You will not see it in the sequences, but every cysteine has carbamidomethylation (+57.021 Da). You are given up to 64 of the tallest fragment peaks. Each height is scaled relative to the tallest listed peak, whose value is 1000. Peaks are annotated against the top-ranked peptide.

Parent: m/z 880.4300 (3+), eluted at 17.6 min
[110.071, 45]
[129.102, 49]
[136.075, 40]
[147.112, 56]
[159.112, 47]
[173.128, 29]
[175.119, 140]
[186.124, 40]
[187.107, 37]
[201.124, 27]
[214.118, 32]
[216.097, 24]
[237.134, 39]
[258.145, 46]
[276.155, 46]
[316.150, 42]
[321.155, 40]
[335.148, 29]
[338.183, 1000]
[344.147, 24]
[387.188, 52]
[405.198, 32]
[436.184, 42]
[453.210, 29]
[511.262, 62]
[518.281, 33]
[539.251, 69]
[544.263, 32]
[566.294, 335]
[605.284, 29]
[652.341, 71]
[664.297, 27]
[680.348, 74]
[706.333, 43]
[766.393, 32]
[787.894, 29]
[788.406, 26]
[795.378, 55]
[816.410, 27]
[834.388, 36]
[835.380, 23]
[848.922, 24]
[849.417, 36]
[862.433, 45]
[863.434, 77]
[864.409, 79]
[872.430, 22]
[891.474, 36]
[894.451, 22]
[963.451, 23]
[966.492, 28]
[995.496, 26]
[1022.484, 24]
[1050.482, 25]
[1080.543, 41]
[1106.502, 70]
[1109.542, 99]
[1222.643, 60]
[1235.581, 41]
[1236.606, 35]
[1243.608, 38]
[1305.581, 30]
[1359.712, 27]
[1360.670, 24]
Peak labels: 175.119 y1 +R, 335.148 y2 +C, 605.284 y5 +AQA, 706.333 y6 +T, 834.388 y7 +Q, 1106.502 y10 +GSQ, 1305.581 y12 +AQ, 214.118 b2 +NV, 891.474 b8, 1235.581 b11 +SQE, 894.451 b17-H2O++, 186.124 a2, 110.071 imm(H)
Top candidate: NVENIHLASQEVAQGSQQTAQACR
How sure: 90%
Modifications: only the fixed ones
Intensity explained: 15%
Bond coverage: 10 of 23
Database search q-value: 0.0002
Protein match: Methyl-accepting chemotaxis protein (VC_1313, Q9KSE4)
Position in protein: 501-524
Species: Vibrio cholerae
Looks chimeric with: SVSQHINTVNYLEEK, charge 2, m/z 880.95; its peaks: 147.112 y1, 187.107 b2, 276.155 y2, 405.198 y3, 518.281 y4, 652.341 b6, 1080.543 b10, 1109.542 y9, 1243.608 b11

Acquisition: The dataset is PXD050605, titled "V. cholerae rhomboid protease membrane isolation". Species of origin: Vibrio cholerae O1 biovar El Tor str. N16961. Conditions of this sample: strain: N16961; material: membrane fraction; fraction: gel band 10. The enzyme used for digestion was trypsin. The instrument in this experiment was Orbitrap Fusion Lumos.